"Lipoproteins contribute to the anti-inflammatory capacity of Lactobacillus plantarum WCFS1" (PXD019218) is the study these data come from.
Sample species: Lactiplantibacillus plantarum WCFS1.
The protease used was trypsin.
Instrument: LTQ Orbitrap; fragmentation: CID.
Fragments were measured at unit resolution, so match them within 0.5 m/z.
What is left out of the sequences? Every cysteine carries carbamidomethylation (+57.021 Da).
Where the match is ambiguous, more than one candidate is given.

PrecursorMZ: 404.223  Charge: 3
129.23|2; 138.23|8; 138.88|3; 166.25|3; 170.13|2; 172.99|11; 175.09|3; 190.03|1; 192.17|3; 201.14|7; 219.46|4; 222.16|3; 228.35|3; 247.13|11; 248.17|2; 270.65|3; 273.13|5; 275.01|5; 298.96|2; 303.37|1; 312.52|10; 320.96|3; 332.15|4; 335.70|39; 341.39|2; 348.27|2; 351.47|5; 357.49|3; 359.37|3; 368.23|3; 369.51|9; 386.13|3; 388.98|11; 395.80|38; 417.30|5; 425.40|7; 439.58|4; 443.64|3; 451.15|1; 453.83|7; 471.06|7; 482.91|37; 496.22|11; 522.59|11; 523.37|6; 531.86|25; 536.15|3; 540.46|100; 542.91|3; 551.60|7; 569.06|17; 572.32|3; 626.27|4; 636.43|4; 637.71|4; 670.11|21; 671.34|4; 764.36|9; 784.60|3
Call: MDSIKYQVVK, confident
Formula: C54H91N13O16S | Theoretical neutral mass: 1209.6427 Da | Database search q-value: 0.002 | Organism: Lactiplantibacillus plantarum | Order not fixed by the main ion series: S3-I4, V8-K10
Marked peaks:
129.23|2 [?]; 138.23|8 [?]; 138.88|3 [?]; 166.25|3 [?]; 170.13|2 [?]; 172.99|11 [y3 2+]; 175.09|3 [?]; 190.03|1 [?]; 192.17|3 [?]; 201.14|7 [?]; 219.46|4 [?]; 222.16|3 [?]; 228.35|3 [?]; 247.13|11 [b2]; 248.17|2 [?]; 270.65|3 [?]; 273.13|5 [?]; 275.01|5 [?]; 298.96|2 [?]; 303.37|1 [?]; 312.52|10 [?]; 320.96|3 [?]; 332.15|4 [?]; 335.70|39 [?]; 341.39|2 [?]; 348.27|2 [?]; 351.47|5 [?]; 357.49|3 [?]; 359.37|3 [?]; 368.23|3 [?]; 369.51|9 [b6 2+]; 386.13|3 [?]; 388.98|11 [?]; 395.80|38 [?]; 417.30|5 [?]; 425.40|7 [?]; 439.58|4 [?]; 443.64|3 [?]; 451.15|1 [?]; 453.83|7 [?]; 471.06|7 [?]; 482.91|37 [y8 2+]; 496.22|11 [?]; 522.59|11 [?]; 523.37|6 [?]; 531.86|25 [?]; 536.15|3 [?]; 540.46|100 [y9 2+]; 542.91|3 [?]; 551.60|7 [?]; 569.06|17 [?]; 572.32|3 [?]; 626.27|4 [?]; 636.43|4 [y5]; 637.71|4 [?]; 670.11|21 [?]; 671.34|4 [?]; 764.36|9 [y6]; 784.60|3 [?]